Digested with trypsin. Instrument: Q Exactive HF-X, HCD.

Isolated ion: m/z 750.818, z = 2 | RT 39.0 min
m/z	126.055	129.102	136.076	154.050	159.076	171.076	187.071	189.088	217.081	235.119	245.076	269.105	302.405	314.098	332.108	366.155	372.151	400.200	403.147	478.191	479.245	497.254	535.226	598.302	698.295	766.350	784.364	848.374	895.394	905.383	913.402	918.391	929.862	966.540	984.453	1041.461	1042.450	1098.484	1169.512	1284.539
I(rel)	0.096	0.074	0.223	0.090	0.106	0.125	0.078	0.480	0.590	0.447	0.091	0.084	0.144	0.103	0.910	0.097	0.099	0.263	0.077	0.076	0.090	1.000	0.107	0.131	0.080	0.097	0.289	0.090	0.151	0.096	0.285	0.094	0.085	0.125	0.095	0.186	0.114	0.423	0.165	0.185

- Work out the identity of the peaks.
  m/z 400.200: y3
m/z 497.254: y4
m/z 598.302: y5
m/z 784.364: y7
m/z 913.402: y8
m/z 984.453: y9
m/z 1041.461: y10
m/z 1098.484: y11
m/z 1169.512: y12
m/z 1284.539: y13
m/z 217.081: b2
m/z 332.108: b3
m/z 403.147: b4
m/z 479.245: y4-H2O
m/z 766.350: y7-H2O
m/z 895.394: y8-H2O
m/z 698.295: y14-H2O++
m/z 314.098: b3-H2O
m/z 189.088: a2
m/z 159.076: internal DA-CO
m/z 187.071: internal DA
m/z 235.119: internal PH
m/z 245.076: internal ED
m/z 269.105: internal HM
m/z 366.155: internal PHM

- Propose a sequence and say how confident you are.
  SEDAGGAEGETPHML
Confidence: almost certain, 99%

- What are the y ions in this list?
  y3, y4, y5, y7, y8, y9, y10, y11, y12 and y13.

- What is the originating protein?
  Proteoglycan 4 (PRG4, Q92954), residues 1094 to 1108.

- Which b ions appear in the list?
  b2, b3 and b4.

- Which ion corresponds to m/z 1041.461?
  Peak at m/z 1041.461, assigned y10: the last 10 residues (GAEGETPHML), charge 1+.